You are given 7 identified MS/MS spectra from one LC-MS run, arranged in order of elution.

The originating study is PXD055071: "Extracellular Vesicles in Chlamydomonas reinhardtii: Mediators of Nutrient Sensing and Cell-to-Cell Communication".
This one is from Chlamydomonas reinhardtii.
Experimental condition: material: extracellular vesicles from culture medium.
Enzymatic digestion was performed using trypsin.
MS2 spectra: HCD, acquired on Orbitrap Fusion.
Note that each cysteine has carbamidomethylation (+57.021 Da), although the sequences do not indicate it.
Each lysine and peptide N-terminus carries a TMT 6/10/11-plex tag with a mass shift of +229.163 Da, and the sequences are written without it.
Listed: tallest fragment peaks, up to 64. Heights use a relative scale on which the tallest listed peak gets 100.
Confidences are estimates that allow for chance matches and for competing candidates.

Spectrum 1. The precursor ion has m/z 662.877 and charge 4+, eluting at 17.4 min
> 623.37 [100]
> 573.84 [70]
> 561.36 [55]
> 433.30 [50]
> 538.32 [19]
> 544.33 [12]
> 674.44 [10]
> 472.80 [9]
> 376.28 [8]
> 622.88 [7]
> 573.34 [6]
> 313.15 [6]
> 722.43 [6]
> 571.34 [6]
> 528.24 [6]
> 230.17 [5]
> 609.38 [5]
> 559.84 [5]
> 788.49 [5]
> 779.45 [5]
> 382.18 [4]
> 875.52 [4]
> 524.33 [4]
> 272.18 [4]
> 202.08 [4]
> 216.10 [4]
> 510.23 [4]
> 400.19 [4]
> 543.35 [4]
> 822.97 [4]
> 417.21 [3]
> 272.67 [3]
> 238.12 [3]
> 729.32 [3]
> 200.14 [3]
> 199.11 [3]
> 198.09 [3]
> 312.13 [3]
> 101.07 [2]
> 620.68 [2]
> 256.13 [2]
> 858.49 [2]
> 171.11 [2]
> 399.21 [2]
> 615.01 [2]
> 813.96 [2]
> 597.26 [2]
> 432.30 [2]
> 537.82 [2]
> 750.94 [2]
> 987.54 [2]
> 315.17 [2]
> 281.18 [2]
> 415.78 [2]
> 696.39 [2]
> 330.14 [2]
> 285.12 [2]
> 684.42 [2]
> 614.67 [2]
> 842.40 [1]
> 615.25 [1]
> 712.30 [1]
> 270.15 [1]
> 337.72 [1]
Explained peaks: y1 376.28 | y2 433.30 | y3 561.36 | y3 2+ 281.18 | y4 674.44 | y4 2+ 337.72 | y5 788.49 | y6 875.52 | b4 2+ 415.78 | b5 2+ 472.80 | b6 2+ 538.32 | b7 2+ 573.84 | b8 2+ 623.37 | b10 2+ 722.43 | b11 2+ 750.94 | b12 2+ 779.45 | b13 2+ 822.97 | b16 2+ 987.54 | y3-H2O 543.35 | y3-NH3 544.33 | y3-NH3 2+ 272.67 | y6-NH3 858.49 | b13-H2O 2+ 813.96 | int(AV) 171.11 | int(SQ-H2O) 198.09 | int(PT) 199.11 | int(SN) 202.08 | int(SQ) 216.10 | int(PTG-H2O) 238.12 | int(PTG) 256.13 | int(QSN-H2O) 312.13 | int(PTGG) 313.15 | int(SNI) 315.17 | int(QSN) 330.14 | int(MAVP) 399.21 | int(PTGGS) 400.19 | int(PTGGSQ) 528.24 | immonium Q 101.07 | tag ion 230.17
Peptide call: KSGVNMAVPTGGSQSNIQGK with an M+1 precursor (secure)
Mods: only the fixed ones
Cleavages seen: 15 of 19
Observed mass: 2647.479 Da (M+1 peak)

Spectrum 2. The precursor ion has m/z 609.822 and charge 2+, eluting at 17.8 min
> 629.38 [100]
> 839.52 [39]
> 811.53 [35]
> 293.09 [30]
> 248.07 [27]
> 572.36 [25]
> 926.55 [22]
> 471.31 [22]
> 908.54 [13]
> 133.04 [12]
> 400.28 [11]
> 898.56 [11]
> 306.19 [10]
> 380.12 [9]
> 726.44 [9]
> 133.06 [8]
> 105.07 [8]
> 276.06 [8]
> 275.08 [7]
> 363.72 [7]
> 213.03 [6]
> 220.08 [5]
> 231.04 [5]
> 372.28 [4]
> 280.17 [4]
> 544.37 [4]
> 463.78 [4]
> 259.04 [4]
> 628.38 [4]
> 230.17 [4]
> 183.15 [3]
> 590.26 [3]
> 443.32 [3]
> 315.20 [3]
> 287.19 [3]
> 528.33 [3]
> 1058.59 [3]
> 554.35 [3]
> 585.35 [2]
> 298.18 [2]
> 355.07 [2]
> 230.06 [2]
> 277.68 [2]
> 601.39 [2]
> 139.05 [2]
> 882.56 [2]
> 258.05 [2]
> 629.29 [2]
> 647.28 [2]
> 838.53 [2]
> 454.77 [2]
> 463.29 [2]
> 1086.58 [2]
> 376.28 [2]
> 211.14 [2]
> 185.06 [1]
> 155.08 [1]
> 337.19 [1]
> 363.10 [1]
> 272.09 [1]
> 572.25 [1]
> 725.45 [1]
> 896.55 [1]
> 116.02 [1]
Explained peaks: y1 133.06 | y2 293.09 | y3 380.12 | y5 590.26 | y6 647.28 | b1 287.19 | b2 400.28 | b3 471.31 | b4 572.36 | b5 629.38 | b6 726.44 | b7 839.52 | b8 926.55 | b9 1086.58 | y2-H2O 275.08 | y2-NH3 276.06 | y3-NH3 363.10 | y5-H2O 572.25 | b4-H2O 554.35 | b8-H2O 908.54 | a2 372.28 | a3 443.32 | a4 544.37 | a7 811.53 | a8 898.56 | a9 1058.59 | int(GP) 155.08 | int(PL-CO) 183.15 | int(PL) 211.14 | int(SC-CO) 220.08 | int(SC-H2O) 230.06 | int(SC) 248.07 | int(PLS-H2O) 280.17 | int(PLS) 298.18 | immonium C(cam) 133.04 | tag ion 230.17
Peptide call: GLATGPLSCN (secure)
Mods: only the fixed ones
Cleavages seen: 9 of 9
Observed mass: 1217.629 Da

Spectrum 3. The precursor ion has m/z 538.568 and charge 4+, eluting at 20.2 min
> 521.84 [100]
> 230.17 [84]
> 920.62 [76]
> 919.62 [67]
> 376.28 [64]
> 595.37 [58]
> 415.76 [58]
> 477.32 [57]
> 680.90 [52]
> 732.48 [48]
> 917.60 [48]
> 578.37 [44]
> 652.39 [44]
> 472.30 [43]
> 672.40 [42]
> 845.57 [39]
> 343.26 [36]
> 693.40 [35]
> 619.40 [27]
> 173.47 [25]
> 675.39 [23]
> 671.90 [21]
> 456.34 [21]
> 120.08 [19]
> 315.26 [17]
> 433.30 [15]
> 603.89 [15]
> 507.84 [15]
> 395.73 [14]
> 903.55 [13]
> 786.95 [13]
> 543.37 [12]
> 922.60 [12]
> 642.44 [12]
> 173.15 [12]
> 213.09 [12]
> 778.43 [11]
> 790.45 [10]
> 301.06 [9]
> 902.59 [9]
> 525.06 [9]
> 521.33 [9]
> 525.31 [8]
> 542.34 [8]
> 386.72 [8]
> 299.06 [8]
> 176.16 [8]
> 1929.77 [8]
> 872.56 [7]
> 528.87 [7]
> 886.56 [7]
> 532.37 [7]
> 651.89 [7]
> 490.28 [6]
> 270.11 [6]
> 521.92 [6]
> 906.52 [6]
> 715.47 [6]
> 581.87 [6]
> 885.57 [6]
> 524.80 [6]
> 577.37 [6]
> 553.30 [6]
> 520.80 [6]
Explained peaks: y1 376.28 | y2 477.32 | y3 578.37 | y4 693.40 | y5 790.45 | y5 2+ 395.73 | b3 2+ 415.76 | b4 2+ 472.30 | b5 2+ 521.84 | b6 2+ 595.37 | b7 2+ 652.39 | b8 2+ 680.90 | b10 2+ 786.95 | y4-H2O 675.39 | y5-H2O 2+ 386.72 | b8-H2O 2+ 671.90 | b8-NH3 2+ 672.40 | b10-NH3 2+ 778.43 | int(PD) 213.09 | int(GPD) 270.11 | immonium F 120.08 | tag ion 230.17
Peptide call: KQDIVFNGPDTTK with an M+1 precursor (secure)
Mods: only the fixed ones
Cleavages seen: 10 of 12
Observed mass: 2150.243 Da (M+1 peak)

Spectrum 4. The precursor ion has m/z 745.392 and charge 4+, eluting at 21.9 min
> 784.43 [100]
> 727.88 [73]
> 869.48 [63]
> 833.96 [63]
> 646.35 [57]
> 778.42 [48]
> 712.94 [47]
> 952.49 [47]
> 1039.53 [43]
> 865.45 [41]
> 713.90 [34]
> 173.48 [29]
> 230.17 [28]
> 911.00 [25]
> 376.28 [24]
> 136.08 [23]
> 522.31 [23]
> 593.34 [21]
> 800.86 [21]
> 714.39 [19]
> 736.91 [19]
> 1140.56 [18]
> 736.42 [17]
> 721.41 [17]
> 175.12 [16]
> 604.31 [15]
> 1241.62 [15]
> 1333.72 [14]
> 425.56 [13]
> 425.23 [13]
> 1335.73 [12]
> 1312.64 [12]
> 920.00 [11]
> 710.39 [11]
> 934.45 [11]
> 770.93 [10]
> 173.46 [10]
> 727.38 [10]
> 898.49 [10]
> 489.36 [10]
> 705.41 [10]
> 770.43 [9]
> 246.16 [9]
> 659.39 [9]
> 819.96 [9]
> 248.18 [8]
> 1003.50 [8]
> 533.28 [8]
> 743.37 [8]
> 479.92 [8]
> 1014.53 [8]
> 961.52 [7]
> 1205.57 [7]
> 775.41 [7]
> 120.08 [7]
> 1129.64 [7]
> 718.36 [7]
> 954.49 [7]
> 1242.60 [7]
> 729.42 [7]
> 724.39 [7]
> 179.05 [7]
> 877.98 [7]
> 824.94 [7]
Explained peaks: y1 175.12 | y2 246.16 | y4 522.31 | y5 593.34 | y6 721.41 | y7 778.42 | y8 865.45 | y9 952.49 | y10 1039.53 | y11 1140.56 | y12 1241.62 | y13 1312.64 | b3 533.28 | b4 604.31 | b5 718.36 | b7 934.45 | b8 2+ 646.35 | b9 2+ 727.88 | b10 2+ 784.43 | b11 2+ 833.96 | b12 2+ 869.48 | b13 2+ 920.00 | b10-H2O 2+ 775.41 | b11-H2O 2+ 824.94 | b13-H2O 2+ 911.00 | b14-H2O 2+ 961.52 | immonium Y 136.08 | tag ion 230.17
Peptide call: TDSANTDKYLVATTSSSGQAYIAR (secure)
Mods: only the fixed ones
Cleavages seen: 19 of 23
Observed mass: 2977.539 Da

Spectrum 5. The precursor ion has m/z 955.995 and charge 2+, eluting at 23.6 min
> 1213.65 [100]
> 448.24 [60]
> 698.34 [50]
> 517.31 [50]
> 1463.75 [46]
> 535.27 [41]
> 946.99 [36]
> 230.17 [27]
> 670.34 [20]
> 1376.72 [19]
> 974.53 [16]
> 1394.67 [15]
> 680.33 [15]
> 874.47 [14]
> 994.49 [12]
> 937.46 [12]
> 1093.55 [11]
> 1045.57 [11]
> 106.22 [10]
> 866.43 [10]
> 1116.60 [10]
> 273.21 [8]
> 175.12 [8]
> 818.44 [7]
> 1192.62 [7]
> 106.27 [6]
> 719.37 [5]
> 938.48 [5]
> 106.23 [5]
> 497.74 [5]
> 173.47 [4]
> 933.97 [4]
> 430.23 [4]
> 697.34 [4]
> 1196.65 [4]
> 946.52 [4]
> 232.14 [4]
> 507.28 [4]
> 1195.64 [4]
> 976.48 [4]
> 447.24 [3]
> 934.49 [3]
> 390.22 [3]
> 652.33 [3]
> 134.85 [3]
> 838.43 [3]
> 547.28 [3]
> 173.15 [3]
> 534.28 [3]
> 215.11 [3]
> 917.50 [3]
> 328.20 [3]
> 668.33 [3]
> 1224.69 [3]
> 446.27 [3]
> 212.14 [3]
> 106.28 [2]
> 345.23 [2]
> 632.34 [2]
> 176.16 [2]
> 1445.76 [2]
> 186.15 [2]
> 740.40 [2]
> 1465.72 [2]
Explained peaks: y1 175.12 | y2 232.14 | y3 345.23 | y4 446.27 | y5 517.31 | y6 632.34 | y7 719.37 | y8 818.44 | y9 917.50 | y10 974.53 | y11 1045.57 | y12 1116.60 | y13 1213.65 | y14 1376.72 | y15 1463.75 | b1 448.24 | b2 535.27 | b3 698.34 | b5 866.43 | b6 937.46 | b7 994.49 | b8 1093.55 | b9 1192.62 | b11 1394.67 | b12 1465.72 | y2-NH3 215.11 | y3-NH3 328.20 | y13-H2O 1195.64 | b3-H2O 680.33 | a2 507.28 | a3 670.34 | a5 838.43 | precursor-H2O 2+ 946.99 | tag ion 230.17 | y13-H2O isotope 1196.65
Peptide call: W[+31.9898]SYPAAGVVSDATLGR (probable)
Mods: dioxidation on W1
Cleavages seen: 15 of 15
Observed mass: 1909.975 Da

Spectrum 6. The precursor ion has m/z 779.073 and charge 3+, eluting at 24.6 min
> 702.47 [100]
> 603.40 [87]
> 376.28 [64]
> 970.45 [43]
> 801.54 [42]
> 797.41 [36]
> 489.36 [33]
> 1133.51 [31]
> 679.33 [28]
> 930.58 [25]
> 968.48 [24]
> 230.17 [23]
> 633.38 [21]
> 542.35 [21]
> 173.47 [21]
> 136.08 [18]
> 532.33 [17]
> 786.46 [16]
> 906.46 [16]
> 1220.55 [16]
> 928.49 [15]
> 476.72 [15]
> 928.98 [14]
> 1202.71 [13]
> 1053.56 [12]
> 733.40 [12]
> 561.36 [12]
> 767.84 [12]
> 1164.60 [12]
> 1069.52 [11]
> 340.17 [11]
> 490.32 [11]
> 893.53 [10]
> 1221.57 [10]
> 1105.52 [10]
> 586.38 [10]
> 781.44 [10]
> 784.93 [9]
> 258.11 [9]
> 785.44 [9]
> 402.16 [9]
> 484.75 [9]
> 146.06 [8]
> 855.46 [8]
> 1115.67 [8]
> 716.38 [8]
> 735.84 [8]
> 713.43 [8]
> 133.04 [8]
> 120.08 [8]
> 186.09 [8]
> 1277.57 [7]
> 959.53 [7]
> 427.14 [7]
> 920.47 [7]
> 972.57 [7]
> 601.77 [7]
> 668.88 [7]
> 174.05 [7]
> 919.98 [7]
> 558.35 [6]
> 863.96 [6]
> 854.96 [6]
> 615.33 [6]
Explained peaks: y1 376.28 | y2 489.36 | y3 603.40 | y4 702.47 | y5 801.54 | y6 930.58 | y8 1115.67 | y9 1202.71 | b4 679.33 | b6 970.45 | b7 1133.51 | b8 1220.55 | b9 1277.57 | y3-NH3 586.38 | b4-CH4SO 615.33 | b5-CH4SO 716.38 | b6-CH4SO 906.46 | b7-CH4SO 1069.52 | a7 1105.52 | int(GQ) 186.09 | int(QE) 258.11 | int(SGQE) 402.16 | immonium Y 136.08 | tag ion 230.17
Peptide call: STNM[+15.9949]TW[+3.9949]YSGQEVVNLK (probable)
Mods: oxidation on M4 and oxidation to kynurenine on W6
Cleavages seen: 11 of 15
Observed mass: 2334.197 Da

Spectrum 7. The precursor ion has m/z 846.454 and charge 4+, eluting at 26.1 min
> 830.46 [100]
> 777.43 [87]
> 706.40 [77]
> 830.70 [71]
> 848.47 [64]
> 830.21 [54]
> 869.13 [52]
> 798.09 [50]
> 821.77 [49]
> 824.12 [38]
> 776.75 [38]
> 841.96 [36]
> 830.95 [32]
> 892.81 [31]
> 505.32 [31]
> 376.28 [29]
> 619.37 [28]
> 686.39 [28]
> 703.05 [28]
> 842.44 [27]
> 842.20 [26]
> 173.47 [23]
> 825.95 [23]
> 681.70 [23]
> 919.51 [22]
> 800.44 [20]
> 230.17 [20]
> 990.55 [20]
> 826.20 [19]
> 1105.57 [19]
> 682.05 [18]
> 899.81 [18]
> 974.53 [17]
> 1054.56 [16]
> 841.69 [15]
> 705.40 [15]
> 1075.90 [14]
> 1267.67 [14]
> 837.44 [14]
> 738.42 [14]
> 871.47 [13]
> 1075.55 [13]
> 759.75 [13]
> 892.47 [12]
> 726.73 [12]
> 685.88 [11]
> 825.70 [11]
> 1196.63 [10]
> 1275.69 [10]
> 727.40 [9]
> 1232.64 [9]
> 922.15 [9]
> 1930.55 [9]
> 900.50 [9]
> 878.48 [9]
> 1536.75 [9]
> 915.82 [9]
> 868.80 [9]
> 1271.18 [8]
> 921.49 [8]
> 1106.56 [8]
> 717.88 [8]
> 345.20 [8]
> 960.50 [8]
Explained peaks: y1 376.28 | y2 505.32 | y3 619.37 | y4 706.40 | y5 777.43 | y6 848.47 | y7 919.51 | y8 990.55 | y9 1105.57 | y11 1275.69 | y15 2+ 974.53 | b1 345.20 | b4 686.39 | b8 2+ 717.88 | b12 3+ 703.05 | b13 3+ 726.73 | b14 3+ 759.75 | b15 2+ 1196.63 | b15 3+ 798.09 | b16 3+ 821.77 | b17 2+ 1267.67 | b18 3+ 869.13 | b19 3+ 892.81 | y6-H2O 830.46 | precursor-CH4SO 4+ 830.21 | precursor-H2O 4+ 841.69 | precursor-NH3 4+ 841.96 | tag ion 230.17 | precursor-NH3 4+ isotope 842.20
Peptide call: DLLDEKM[+15.9949]DKAEDAVDAAAASNEK with an M+1 precursor (secure)
Mods: oxidation on M7
Cleavages seen: 14 of 22
Observed mass: 3381.787 Da (M+1 peak)